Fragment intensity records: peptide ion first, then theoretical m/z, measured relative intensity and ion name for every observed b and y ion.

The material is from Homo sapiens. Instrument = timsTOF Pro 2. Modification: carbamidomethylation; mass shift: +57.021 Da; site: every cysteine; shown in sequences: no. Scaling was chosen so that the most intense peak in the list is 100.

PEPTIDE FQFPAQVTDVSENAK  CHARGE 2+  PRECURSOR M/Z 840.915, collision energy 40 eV
276.134 (58) "b2";
332.193 (81) "y3";
423.203 (100) "b3";
461.235 (87) "y4";
548.267 (36) "y5";
591.293 (50) "b5";
647.336 (32) "y6";
719.351 (43) "b6";
762.363 (41) "y7";
818.420 (50) "b7";
863.411 (44) "y8";
962.479 (52) "y9";
1034.494 (57) "b9";
1090.537 (48) "y10";
1161.575 (54) "y11";
1220.595 (48) "b11";
1258.627 (47) "y12";
1405.696 (44) "y13"

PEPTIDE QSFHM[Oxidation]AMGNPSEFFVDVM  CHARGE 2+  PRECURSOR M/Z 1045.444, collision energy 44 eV
364.154 (72) "y3";
463.222 (66) "y4";
610.291 (100) "y5";
647.261 (47) "b5";
718.298 (57) "b6";
757.359 (31) "y6";
906.360 (23) "b8";
1020.403 (22) "b9";
1070.486 (27) "y9";
1480.598 (14) "b13";
1627.667 (47) "b14"

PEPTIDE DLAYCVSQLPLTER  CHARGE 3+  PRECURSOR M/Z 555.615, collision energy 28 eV
229.118 (28) "b2";
300.155 (31) "b3";
308.177 (9) "y5++";
472.264 (32) "y8++";
518.293 (31) "y4";
615.346 (100) "y5";
623.249 (21) "b5";
722.318 (17) "b6";
728.430 (19) "y6";
809.350 (20) "b7";
856.489 (21) "y7";
937.408 (13) "b8";
943.521 (22) "y8";
1042.589 (25) "y9"

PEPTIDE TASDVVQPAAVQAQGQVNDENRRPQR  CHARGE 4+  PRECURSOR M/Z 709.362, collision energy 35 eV
375.151 (64) "b4";
474.219 (66) "b5";
573.288 (43) "b6";
701.346 (57) "b7";
734.872 (100) "y12++";
798.901 (53) "y13++";
834.420 (55) "y14++";
898.449 (72) "y15++";
983.502 (37) "y17++";
1039.542 (28) "b11";
1067.547 (48) "y19++";
1070.545 (39) "y8";
1131.576 (53) "y20++"

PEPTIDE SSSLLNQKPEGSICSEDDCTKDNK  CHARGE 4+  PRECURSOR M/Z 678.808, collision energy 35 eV
261.156 (49) "y2";
375.187 (66) "b4";
488.271 (52) "b5";
498.209 (100) "y8++";
504.278 (76) "y4";
562.730 (75) "y9++";
605.325 (52) "y5";
686.261 (72) "y11++";
765.356 (73) "y6";
858.468 (32) "b8";
879.351 (33) "y15++";
880.383 (43) "y7";
927.878 (27) "y16++";
991.925 (69) "y17++";
995.410 (27) "y8";
1124.452 (45) "y9"

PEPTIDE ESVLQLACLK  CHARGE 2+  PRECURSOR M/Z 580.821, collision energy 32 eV
260.197 (75) "y2";
316.150 (95) "b3";
420.228 (52) "y3";
491.265 (51) "y4";
557.293 (100) "b5";
604.349 (70) "y5";
732.407 (57) "y6";
741.414 (28) "b7";
845.491 (32) "y7";
1031.592 (15) "y9"

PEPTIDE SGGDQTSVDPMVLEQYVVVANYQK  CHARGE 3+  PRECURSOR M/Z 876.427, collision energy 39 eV
445.168 (78) "b5";
552.278 (24) "y4";
606.325 (65) "y10++";
623.315 (11) "y5";
633.247 (100) "b7";
722.383 (25) "y6";
732.316 (50) "b8";
821.452 (48) "y7";
842.442 (47) "y14++";
847.343 (34) "b9";
920.520 (40) "y8";
1083.583 (24) "y9";
1174.505 (35) "b12"

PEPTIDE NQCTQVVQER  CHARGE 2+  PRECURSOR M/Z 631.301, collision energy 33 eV
403.139 (36) "b3";
432.220 (42) "y3";
531.289 (100) "y4";
630.357 (46) "y5";
632.246 (42) "b5";
758.416 (40) "y6";
859.463 (77) "y7";
1019.494 (46) "y8"

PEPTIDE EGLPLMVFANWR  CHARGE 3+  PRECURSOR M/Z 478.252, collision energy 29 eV
300.155 (33) "b3";
397.208 (40) "b4";
475.241 (25) "y3";
510.292 (32) "b5";
546.278 (63) "y4";
641.333 (31) "b6";
693.347 (100) "y5";
792.415 (37) "y6";
923.456 (23) "y7";
1036.540 (34) "y8"